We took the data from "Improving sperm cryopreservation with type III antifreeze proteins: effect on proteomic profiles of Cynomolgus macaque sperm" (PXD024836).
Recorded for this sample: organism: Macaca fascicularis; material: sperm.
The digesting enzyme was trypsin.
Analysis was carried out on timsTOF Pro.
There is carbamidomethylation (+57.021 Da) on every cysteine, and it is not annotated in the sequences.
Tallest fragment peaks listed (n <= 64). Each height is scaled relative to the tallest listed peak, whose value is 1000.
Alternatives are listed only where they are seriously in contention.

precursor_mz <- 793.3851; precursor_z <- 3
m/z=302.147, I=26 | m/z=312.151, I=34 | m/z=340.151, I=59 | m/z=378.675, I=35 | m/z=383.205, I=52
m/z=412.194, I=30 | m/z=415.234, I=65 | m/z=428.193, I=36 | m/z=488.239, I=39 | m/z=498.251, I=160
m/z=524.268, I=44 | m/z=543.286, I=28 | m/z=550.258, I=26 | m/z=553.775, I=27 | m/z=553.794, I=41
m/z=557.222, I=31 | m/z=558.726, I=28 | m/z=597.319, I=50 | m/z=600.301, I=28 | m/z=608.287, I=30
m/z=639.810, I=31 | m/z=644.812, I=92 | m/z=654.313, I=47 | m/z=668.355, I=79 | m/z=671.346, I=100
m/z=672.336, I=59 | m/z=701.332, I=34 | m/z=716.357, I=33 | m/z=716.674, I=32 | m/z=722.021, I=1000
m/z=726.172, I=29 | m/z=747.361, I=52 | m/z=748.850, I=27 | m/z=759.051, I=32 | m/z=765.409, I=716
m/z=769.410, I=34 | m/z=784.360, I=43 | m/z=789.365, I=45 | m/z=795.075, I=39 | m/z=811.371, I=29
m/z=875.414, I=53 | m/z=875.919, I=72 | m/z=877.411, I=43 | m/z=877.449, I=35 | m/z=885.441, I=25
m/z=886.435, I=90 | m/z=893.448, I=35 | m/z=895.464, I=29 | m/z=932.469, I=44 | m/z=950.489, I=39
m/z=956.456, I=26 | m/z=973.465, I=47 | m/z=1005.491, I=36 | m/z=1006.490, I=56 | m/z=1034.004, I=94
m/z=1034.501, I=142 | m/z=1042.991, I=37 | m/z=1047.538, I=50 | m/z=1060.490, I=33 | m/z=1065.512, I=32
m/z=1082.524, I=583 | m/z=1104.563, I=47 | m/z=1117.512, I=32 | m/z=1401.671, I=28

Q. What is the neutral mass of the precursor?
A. 2377.133 Da, obtained as 3 × (m/z − 1.00728).

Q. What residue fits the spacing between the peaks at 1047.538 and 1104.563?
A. Gap 57.025: glycine (G), residue mass 57.021.

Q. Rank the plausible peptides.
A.
#1 DVPGFLQQSQSSGPGQPAVWHR, confident, 99%

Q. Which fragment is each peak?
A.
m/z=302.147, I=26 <int(PGF)> | m/z=312.151, I=34 <b(3)> | m/z=340.151, I=59 <none> | m/z=378.675, I=35 <none> | m/z=383.205, I=52 <y(6)^2>
m/z=412.194, I=30 <none> | m/z=415.234, I=65 <none> | m/z=428.193, I=36 <none> | m/z=488.239, I=39 <none> | m/z=498.251, I=160 <y(3)>
m/z=524.268, I=44 <y(9)^2> | m/z=543.286, I=28 <int(PGFLQ)> | m/z=550.258, I=26 <none> | m/z=553.775, I=27 <none> | m/z=553.794, I=41 <none>
m/z=557.222, I=31 <none> | m/z=558.726, I=28 <none> | m/z=597.319, I=50 <y(4)> | m/z=600.301, I=28 <none> | m/z=608.287, I=30 <none>
m/z=639.810, I=31 <y(12)^2> | m/z=644.812, I=92 <none> | m/z=654.313, I=47 <none> | m/z=668.355, I=79 <y(5)> | m/z=671.346, I=100 <int(PGFLQQ)>
m/z=672.336, I=59 <none> | m/z=701.332, I=34 <none> | m/z=716.357, I=33 <none> | m/z=716.674, I=32 <none> | m/z=722.021, I=1000 <y(20)^3>
m/z=726.172, I=29 <none> | m/z=747.361, I=52 <y(14)^2> | m/z=748.850, I=27 <none> | m/z=759.051, I=32 <none> | m/z=765.409, I=716 <y(6)>
m/z=769.410, I=34 <none> | m/z=784.360, I=43 <none> | m/z=789.365, I=45 <none> | m/z=795.075, I=39 <none> | m/z=811.371, I=29 <none>
m/z=875.414, I=53 <y(16)^2> | m/z=875.919, I=72 <y(16)^2 M+1> | m/z=877.411, I=43 <none> | m/z=877.449, I=35 <none> | m/z=885.441, I=25 <b(8)>
m/z=886.435, I=90 <none> | m/z=893.448, I=35 <none> | m/z=895.464, I=29 <none> | m/z=932.469, I=44 <none> | m/z=950.489, I=39 <y(8)>
m/z=956.456, I=26 <none> | m/z=973.465, I=47 <none> | m/z=1005.491, I=36 <y(18)^2> | m/z=1006.490, I=56 <none> | m/z=1034.004, I=94 <y(19)^2>
m/z=1034.501, I=142 <y(19)^2 M+1> | m/z=1042.991, I=37 <none> | m/z=1047.538, I=50 <y(9)> | m/z=1060.490, I=33 <none> | m/z=1065.512, I=32 <none>
m/z=1082.524, I=583 <y(20)^2> | m/z=1104.563, I=47 <y(10)> | m/z=1117.512, I=32 <none> | m/z=1401.671, I=28 <none>